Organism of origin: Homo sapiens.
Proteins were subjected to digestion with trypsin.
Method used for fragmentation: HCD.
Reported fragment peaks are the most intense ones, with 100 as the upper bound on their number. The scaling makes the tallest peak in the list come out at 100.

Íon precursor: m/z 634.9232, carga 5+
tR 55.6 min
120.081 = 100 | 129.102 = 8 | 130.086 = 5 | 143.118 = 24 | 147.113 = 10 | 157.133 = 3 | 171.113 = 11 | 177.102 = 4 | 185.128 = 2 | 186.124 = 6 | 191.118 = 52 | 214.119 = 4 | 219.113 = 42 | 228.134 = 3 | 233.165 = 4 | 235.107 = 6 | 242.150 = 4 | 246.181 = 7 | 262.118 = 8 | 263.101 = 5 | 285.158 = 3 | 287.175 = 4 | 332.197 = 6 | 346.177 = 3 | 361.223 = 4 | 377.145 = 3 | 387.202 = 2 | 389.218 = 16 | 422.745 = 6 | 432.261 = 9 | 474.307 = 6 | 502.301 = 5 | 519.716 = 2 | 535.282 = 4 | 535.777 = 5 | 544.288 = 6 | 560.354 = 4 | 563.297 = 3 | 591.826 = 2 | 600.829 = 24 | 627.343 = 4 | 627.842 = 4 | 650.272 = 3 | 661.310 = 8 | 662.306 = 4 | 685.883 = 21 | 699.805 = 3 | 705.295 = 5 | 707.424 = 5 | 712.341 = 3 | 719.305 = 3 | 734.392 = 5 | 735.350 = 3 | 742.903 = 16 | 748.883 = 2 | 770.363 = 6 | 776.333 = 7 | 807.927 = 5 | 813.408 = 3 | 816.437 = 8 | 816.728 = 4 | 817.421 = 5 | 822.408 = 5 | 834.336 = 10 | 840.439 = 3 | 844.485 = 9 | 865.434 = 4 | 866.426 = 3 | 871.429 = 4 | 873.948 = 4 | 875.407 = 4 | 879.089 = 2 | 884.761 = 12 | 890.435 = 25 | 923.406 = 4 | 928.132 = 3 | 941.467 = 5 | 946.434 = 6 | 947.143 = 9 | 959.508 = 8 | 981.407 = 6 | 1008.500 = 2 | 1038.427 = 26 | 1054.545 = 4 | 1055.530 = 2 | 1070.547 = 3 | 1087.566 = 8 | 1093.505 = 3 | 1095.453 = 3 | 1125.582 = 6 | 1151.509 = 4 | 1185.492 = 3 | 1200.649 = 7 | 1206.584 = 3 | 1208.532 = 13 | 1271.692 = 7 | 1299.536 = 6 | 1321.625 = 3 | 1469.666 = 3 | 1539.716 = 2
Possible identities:
1) AFIGIGFGDRGDAFDFNVALQDHFKWVK (secure)
PTMs: none
Elemental formula: C150H212N38O39
Monoisotopic mass: 3169.5774 Da
Precursor mass error: +0.7 ppm
Backbone bonds with an ion: 21 of 27
Neutral mass: 3169.580 Da
Stretches of unproven order: A1-F2, G8-D12, A13-F14
Peak labels: 120.081 immonium F | 129.102 y(1)-H2O | 130.086 y(1)-NH3 | 143.118 internal-IG-CO | 147.113 y(1) | 157.133 internal-AL-CO | 171.113 internal-IG | 185.128 internal-AL | 186.124 internal-NV-CO | 191.118 a(2) | 214.119 internal-NV | 219.113 b(2) | 228.134 internal-GIG | 235.107 internal-FD-CO | 242.150 internal-LQ | 246.181 y(2) | 262.118 internal-FN | 263.101 internal-FD | 285.158 internal-NVA | 332.197 b(3) | 361.223 a(4) | 377.145 internal-DFN | 389.218 b(4) | 422.745 y(6)++ | 432.261 y(3) | 474.307 a(5) | 502.301 b(5) | 535.282 y(8)-H2O++ | 535.777 y(8)-NH3++ | 544.288 y(8)++ | 560.354 y(4) | 591.826 y(9)-H2O++ | 600.829 y(9)++ | 627.343 y(10)-H2O++ | 627.842 y(10)-NH3++ | 685.883 y(11)++ | 707.424 y(5) | 734.392 y(12)-NH3++ | 742.903 y(12)++ | 770.363 b(15)++ | 807.927 y(13)-NH3++ | 816.437 y(13)++ | 822.408 y(21)+++ | 844.485 y(6) | 865.434 y(14)-NH3++ | 871.429 y(22)+++ | 873.948 y(14)++ | 890.435 y(23)+++ | 928.132 y(24)+++ | 947.143 y(25)+++ | 959.508 y(7) | 1070.547 y(8)-NH3 | 1087.566 y(8) | 1200.649 y(9) | 1206.584 b(12) | 1271.692 y(10) | 1539.716 b(15)